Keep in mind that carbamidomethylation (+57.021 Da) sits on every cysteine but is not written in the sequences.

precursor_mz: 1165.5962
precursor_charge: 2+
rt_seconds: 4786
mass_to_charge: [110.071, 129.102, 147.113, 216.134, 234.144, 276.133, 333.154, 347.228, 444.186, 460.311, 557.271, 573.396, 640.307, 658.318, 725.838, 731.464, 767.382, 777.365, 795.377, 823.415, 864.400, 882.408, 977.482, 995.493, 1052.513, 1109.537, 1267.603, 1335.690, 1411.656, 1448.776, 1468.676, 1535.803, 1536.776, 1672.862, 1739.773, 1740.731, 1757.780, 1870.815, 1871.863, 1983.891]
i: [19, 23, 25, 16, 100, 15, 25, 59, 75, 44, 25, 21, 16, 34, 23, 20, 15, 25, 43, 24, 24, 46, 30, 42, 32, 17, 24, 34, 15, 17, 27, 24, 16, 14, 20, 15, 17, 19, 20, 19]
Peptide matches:
1. [Gln->pyro-Glu]-QGFQLTHSLGGGTGSGMGTLLISK (50%)
2. [Gln->pyro-Glu]-QGFQLTHSLGGGTGSGMGTLLLSK (50%)
The I/L forms fit the peaks equally well.
Fragment assignments for the leading candidate: 110.071: Imm-H; 129.102: y1-H2O; 147.113: y1; 216.134: y2-H2O; 234.144: y2; 276.133: internal-FQ; 333.154: internal-GFQ; 347.228: y3; 444.186: b4; 460.311: y4; 557.271: b5; 573.396: y5; 640.307: b6-H2O; 658.318: b6; 725.838: b16-H2O^2; 731.464: y7; 767.382: a7; 777.365: b7-H2O; 795.377: b7; 864.400: b8-H2O; 882.408: b8; 977.482: b9-H2O; 995.493: b9; 1052.513: b10; 1109.537: b11; 1267.603: b13; 1335.690: y15; 1411.656: b15; 1448.776: y16; 1468.676: b16; 1535.803: y17; 1672.862: y18; 1739.773: b19-H2O; 1757.780: b19

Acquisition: Sample organism: Homo sapiens. Sample conditions: clinical group: histologically normal; time: adult; material: spinal cord; extract: basic reversed-phase peptide fractionation; method: basic reversed-phase fractionation, LTQ Orbitrap Elite; fraction: 05. The experiment used HCD for fragmentation.